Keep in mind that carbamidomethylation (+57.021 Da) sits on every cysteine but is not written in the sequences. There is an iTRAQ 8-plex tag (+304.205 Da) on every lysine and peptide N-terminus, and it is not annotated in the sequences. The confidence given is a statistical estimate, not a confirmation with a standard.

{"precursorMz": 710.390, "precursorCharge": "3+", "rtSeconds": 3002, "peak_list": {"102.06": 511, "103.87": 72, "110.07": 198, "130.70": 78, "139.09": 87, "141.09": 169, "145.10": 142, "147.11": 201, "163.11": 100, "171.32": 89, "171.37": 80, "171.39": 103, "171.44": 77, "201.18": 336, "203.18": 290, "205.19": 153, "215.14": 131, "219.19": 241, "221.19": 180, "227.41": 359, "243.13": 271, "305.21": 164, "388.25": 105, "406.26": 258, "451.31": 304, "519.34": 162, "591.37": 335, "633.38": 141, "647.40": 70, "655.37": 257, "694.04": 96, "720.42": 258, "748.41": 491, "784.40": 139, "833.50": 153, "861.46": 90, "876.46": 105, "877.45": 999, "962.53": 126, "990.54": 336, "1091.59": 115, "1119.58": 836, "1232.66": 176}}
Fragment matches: y1 at 451.31; y3 at 655.37; b1 at 406.26; b2 at 519.34; b3 at 633.38; b4 at 748.41; b5 at 877.45; b6 at 990.54; b7 at 1119.58; b8 at 1232.66; y3-CH4SO at 591.37; y5-CH4SO at 833.50; a4 at 720.42; a7 at 1091.59; int(EL-CO) at 215.14; int(EL) at 243.13; imm E at 102.06; whole tag at 305.21
Proposed peptides:
#1 TLNDELEIIEGM(+15.99)K, probability 99%
Modifications: oxidation on M12
Elemental formula: C78[13C]14H157N21[15N]2O31S
Explained intensity: 62%
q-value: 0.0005
Organism: Capra hircus
Measured neutral mass: 2128.148 Da
Residues whose order the peaks leave open: I9-E10, G11-M12

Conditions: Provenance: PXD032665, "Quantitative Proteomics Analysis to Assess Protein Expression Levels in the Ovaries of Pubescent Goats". Material from Capra hircus was analysed. The sample: strain: Anhui white goat; material: ovary; itraq mix: prepubertal and pubertal ovaries. The proteins had been digested by trypsin. What were the spectra measured on? Q Exactive HF.